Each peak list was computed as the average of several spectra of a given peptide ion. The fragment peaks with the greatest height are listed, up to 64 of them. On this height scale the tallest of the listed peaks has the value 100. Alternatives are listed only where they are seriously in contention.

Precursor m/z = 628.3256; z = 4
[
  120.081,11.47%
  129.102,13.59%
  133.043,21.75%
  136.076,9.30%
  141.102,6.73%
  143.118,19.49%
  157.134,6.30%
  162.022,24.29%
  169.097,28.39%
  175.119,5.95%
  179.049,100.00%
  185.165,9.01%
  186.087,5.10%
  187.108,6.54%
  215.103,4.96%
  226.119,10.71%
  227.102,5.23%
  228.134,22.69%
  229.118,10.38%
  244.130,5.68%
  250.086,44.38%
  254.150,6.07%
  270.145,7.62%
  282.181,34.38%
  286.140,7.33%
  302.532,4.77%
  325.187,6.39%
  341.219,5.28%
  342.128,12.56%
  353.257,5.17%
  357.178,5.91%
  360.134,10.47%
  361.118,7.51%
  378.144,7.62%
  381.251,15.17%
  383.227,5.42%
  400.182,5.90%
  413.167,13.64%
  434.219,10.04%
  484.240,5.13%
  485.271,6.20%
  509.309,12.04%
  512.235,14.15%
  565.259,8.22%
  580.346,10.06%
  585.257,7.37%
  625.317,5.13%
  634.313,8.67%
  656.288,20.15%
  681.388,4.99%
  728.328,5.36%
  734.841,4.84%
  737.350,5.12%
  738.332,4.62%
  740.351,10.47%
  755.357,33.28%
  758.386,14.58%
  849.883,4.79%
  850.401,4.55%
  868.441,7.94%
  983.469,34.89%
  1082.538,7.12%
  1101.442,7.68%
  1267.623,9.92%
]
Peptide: DKPEDAVLDVQGIATVTPAIVQAC(+57.02)
Probability: 99%
PTMs: carbamidomethylation on C24
Molecular formula: C108H180N28O38S
Calculated mass: 2509.2734 Da
Cleavages seen: 12 of 23
Order taken from the database: D1-K2, P3-D5, Q11-G12, I13-T17, P18-V21
Peak assignments:
[
  120.081,11.47% (unknown)
  129.102,13.59% (unknown)
  133.043,21.75% (Imm-C(cam))
  136.076,9.30% (unknown)
  141.102,6.73% (int PA-28)
  143.118,19.49% (unknown)
  157.134,6.30% (unknown)
  162.022,24.29% (unknown)
  169.097,28.39% (int PA)
  175.119,5.95% (unknown)
  179.049,100.00% (y1)
  185.165,9.01% (unknown)
  186.087,5.10% (int QG)
  187.108,6.54% (int DV-28)
  215.103,4.96% (int DV)
  226.119,10.71% (b2-18)
  227.102,5.23% (b2-17)
  228.134,22.69% (int VQ)
  229.118,10.38% (int LD)
  244.130,5.68% (b2)
  250.086,44.38% (y2)
  254.150,6.07% (unknown)
  270.145,7.62% (int TPA)
  282.181,34.38% (int PAI)
  286.140,7.33% (int DAV)
  302.532,4.77% (unknown)
  325.187,6.39% (unknown)
  341.219,5.28% (int IVQ)
  342.128,12.56% (int PED)
  353.257,5.17% (unknown)
  357.178,5.91% (unknown)
  360.134,10.47% (y3-18)
  361.118,7.51% (y3-17)
  378.144,7.62% (y3)
  381.251,15.17% (int PAIV)
  383.227,5.42% (int TPAI)
  400.182,5.90% (int DVQG)
  413.167,13.64% (int PEDA)
  434.219,10.04% (unknown)
  484.240,5.13% (unknown)
  485.271,6.20% (unknown)
  509.309,12.04% (int PAIVQ)
  512.235,14.15% (int PEDAV)
  565.259,8.22% (unknown)
  580.346,10.06% (int PAIVQA)
  585.257,7.37% (b5)
  625.317,5.13% (int PEDAVL)
  634.313,8.67% (b12(2+))
  656.288,20.15% (b6)
  681.388,4.99% (unknown)
  728.328,5.36% (unknown)
  734.841,4.84% (unknown)
  737.350,5.12% (b7-18)
  738.332,4.62% (b7-17)
  740.351,10.47% (unknown)
  755.357,33.28% (b7)
  758.386,14.58% (y7)
  849.883,4.79% (unknown)
  850.401,4.55% (unknown)
  868.441,7.94% (b8)
  983.469,34.89% (b9)
  1082.538,7.12% (b10)
  1101.442,7.68% (unknown)
  1267.623,9.92% (b12)
]

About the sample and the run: Sample: Escherichia coli. The fragmentation method was HCD.